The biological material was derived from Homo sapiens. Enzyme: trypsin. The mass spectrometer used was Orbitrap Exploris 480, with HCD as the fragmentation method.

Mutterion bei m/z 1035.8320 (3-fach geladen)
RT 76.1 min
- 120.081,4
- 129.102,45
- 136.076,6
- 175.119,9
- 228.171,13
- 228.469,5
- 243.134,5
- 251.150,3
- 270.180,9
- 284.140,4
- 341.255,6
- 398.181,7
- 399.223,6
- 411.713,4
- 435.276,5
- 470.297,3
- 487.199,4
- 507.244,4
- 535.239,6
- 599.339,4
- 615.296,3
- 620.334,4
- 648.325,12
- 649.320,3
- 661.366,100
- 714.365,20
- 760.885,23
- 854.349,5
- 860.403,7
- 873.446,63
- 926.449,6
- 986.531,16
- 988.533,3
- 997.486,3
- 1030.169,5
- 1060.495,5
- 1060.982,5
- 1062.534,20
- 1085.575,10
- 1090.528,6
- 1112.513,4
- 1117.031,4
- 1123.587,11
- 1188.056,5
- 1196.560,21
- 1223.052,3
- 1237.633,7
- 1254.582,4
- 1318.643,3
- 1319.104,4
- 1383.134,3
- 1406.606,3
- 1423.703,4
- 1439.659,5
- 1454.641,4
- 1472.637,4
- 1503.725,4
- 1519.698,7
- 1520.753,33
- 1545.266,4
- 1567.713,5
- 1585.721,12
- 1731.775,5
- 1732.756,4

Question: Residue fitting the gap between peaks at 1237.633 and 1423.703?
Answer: The spacing comes out at 186.070. That corresponds to tryptophan (W), residue mass 186.079.

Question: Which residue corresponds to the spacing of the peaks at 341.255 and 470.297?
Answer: The two peaks differ by 129.042; this matches glutamate (E), residue mass 129.043.

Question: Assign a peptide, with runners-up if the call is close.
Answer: VKLEEDPDGEEGSSIPWNHLPDPEIFR
Probability correct: 0.99
Not ruled out: -

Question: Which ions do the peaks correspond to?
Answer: y1 +R 175.119, y3 +IF 435.276, y5 +PE 661.366, y7 +PD 873.446, y8 +L 986.531, y9 +H 1123.587, y10 +N 1237.633, y11 +W 1423.703, y12 +P 1520.753, y12^2 760.885, y17^2 997.486, y19^2 +GE 1090.528, y21^2 +PD 1196.560, y24^2 +EED 1383.134, y25^2 +L 1439.659, y26^2 +K 1503.725, b2 +VK 228.171, b3 +L 341.255, b4 +E 470.297, b5 +E 599.339, b6 +D 714.365, b8 +PD 926.449, b10 +GE 1112.513, b14 1472.637, b15 +I 1585.721, b19^2 1060.495, b20^2 +L 1117.031, b22^2 +PD 1223.052, y21-NH3^2 1188.056, b14-H2O 1454.641, b15-H2O 1567.713, precursor-NH3^3 1030.169, LE internal 243.134, HL internal 251.150, PW internal 284.140, PWN internal 398.181, LEED internal 487.199, PWNH internal 535.239, PWNHL internal 648.325, F immonium 120.081

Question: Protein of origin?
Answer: Zinc finger protein 24 (ZNF24, P17028), residues 26 to 52.

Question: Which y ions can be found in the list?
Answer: y1, y3, y5, y7, y8, y9, y10, y11, y12, y17, y19, y21, y24, y25 and y26.

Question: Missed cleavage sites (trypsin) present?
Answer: Yes: after K2 (1 in all).